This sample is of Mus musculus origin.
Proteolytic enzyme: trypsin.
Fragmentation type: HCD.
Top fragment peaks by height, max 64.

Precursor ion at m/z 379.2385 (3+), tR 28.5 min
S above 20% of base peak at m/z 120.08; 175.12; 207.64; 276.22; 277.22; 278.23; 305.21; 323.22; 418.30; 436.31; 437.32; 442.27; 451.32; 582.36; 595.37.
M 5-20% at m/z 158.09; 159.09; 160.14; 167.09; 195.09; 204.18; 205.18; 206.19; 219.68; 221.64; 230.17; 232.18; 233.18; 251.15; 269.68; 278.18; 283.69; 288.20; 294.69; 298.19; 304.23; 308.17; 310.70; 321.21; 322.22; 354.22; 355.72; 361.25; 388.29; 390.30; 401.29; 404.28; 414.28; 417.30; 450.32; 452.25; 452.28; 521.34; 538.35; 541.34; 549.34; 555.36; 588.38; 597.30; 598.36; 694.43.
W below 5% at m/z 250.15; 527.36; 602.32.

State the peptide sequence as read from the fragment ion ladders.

The precursor ion (m/z 379.2385, charge 3+) has a neutral mass of 1134.694 Da.

Reading from the C-terminal end, the y series starts at water plus a proton (19.018):
y1 175.12: +156.10 = R
y2 288.20: +113.08 = L/I
y3 401.29: +113.09 = L/I
y4 538.35: +137.06 = H
y5 595.37: +57.02 = G
y6 694.43: +99.06 = V
Last y ion to MH+: 441.27 = H with the terminal +304.21

Reading the b ions from the N-terminus, with a proton (1.007) as the start:
b1 442.27: +441.26 = H with the terminal +304.21
b2 541.34: +99.07 = V
b3 598.36: +57.02 = G

The match is [TMTpro]-HVGHLLR (calculated mass 1134.695 Da). The mass differences alone cannot distinguish L from I.

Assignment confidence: 0.99
Peak labels: y1-NH3+ = 158.09, y1+ = 175.12, b1++ = 221.64, y4++ = 269.68, y2+ = 288.20, y5++ = 298.19, whole tag = 305.21, internal GHL = 308.17, y3+ = 401.29, a1+ = 414.28, b1+ = 442.27, y4+ = 538.35, b2+ = 541.34, y5+ = 595.37, b3+ = 598.36, y6+ = 694.43